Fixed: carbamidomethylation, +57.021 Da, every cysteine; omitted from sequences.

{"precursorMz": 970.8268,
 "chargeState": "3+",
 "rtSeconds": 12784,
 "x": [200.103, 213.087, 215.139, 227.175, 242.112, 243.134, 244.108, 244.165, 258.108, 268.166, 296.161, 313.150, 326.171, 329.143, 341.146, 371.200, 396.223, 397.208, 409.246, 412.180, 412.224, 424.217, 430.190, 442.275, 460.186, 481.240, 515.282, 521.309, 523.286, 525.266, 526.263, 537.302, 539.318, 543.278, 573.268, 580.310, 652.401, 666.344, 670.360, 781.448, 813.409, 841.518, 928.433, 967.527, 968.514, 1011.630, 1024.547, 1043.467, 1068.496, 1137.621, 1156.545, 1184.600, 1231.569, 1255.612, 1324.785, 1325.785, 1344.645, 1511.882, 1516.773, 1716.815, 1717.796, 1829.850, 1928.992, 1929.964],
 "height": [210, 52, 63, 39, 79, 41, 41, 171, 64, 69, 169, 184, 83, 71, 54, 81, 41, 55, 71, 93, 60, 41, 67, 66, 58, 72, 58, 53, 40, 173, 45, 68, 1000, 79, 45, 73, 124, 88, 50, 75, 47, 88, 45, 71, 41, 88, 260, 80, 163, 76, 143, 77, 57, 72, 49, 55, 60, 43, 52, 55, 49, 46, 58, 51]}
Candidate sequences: {"AQETLPPTIQEWTDYLGWELPPTPK": "very high"}
Modified residues: none | Formula: C136H200N30O41 | Backbone bonds with an ion: 12 of 24 | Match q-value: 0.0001 | Protein: MICOS complex subunit MIC13 (MICOS13, H0YQG0) | Species: Taeniopygia guttata | Precursor neutral mass: 2909.459 Da
Peak labels:
539.318 y5
1024.547 y9
200.103 b2
525.266 b5-H2O
244.165 y2
296.161 internal PPT
652.401 y6
412.180 b4-H2O
666.344 internal PPTIQE
543.278 b5
1184.600 y20++
1137.621 y10
781.448 y7
967.527 y8
409.246 internal TLPP
329.143 b3
537.302 internal PPTIQ
430.190 b4
258.108 internal QE
215.139 internal TL
515.282 a5
521.309 y5-H2O
1516.773 y13
526.263 internal WELP
244.108 internal GW
243.134 internal EL

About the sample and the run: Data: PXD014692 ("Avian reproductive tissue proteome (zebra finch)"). The sample was sourced from Taeniopygia guttata. Protease used: trypsin. Note that the data were acquired on Q Exactive with HCD fragmentation.